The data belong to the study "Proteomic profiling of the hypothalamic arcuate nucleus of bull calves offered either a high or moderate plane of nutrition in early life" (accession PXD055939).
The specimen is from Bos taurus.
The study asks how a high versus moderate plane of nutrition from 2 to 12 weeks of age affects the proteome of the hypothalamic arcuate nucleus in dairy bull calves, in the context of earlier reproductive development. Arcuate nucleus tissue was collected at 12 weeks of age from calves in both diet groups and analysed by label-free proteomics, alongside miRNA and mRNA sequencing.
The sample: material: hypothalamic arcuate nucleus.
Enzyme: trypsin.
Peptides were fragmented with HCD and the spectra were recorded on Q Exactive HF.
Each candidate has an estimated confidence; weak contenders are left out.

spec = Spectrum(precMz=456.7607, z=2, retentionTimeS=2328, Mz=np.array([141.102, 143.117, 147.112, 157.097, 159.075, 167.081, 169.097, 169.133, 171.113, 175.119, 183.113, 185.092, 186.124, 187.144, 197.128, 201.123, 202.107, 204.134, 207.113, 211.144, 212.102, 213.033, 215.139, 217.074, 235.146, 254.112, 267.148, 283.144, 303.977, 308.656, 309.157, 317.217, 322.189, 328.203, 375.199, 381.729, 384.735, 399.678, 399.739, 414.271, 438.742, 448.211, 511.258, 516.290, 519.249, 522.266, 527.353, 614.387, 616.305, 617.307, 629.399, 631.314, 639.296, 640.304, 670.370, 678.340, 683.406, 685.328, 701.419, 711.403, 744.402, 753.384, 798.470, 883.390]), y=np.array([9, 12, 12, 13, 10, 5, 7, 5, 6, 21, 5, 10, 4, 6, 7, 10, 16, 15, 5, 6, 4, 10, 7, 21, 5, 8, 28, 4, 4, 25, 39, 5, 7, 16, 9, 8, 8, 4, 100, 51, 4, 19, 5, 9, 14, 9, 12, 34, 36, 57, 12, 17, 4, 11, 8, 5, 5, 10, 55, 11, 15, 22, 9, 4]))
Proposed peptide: GGPSSLPLGK
Conf.: 99%
Other contenders: none
Mass error: -0.9 ppm
Backbone bonds with an ion: 8 of 9
Source protein: Brain enriched myelin associated protein 1 (BCAS1, A0A3Q1LQB6)
Protein positions: 390-399
Measured neutral mass: 911.507 Da
Residues the ladder does not order: none
Fragment annotation:
147.112	y1+
204.134	y2+
317.217	y3+
414.271	y4+
527.353	y5+
614.387	y6+
701.419	y7+
798.470	y8+
399.739	y8++
212.102	b3+
186.124	y2-H2O+
683.406	y7-H2O+